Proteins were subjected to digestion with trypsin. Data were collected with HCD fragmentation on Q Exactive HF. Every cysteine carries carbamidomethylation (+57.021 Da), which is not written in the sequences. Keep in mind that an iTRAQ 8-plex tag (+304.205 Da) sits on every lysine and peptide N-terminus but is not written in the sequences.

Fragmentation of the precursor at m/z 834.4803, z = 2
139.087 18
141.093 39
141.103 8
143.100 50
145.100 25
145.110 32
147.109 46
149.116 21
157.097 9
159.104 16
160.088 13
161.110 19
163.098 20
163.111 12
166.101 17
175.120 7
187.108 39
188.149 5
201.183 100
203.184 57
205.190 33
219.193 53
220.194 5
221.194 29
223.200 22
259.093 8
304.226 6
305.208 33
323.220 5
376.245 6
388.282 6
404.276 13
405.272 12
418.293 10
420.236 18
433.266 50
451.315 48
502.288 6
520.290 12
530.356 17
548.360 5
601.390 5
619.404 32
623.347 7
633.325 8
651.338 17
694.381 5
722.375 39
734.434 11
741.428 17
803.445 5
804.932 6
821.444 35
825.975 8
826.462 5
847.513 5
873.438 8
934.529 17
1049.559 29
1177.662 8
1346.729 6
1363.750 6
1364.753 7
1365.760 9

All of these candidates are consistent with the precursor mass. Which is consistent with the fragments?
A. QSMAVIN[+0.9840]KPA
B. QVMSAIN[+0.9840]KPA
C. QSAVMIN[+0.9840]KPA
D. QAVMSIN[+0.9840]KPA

Result: A, QSMAVIN[+0.9840]KPA. Matching the b and y ions to the spectrum gives 11 for A, 9 for B, 9 for C and 9 for D.

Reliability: high
Peak labels: 433.266 -> b1, 187.108 -> y2, 722.375 -> b4, 821.444 -> b5, 305.208 -> intact tag, 619.404 -> y3, 1049.559 -> b7, 934.529 -> b6, 651.338 -> b3, 741.428 -> b8²⁺, 405.272 -> a1, 734.434 -> y4, 825.975 -> precursor-NH3²⁺, 633.325 -> b3-H2O, 623.347 -> a3, 502.288 -> b2-H2O, 847.513 -> y5, 694.381 -> a4, 601.390 -> y3-H2O, 803.445 -> b5-H2O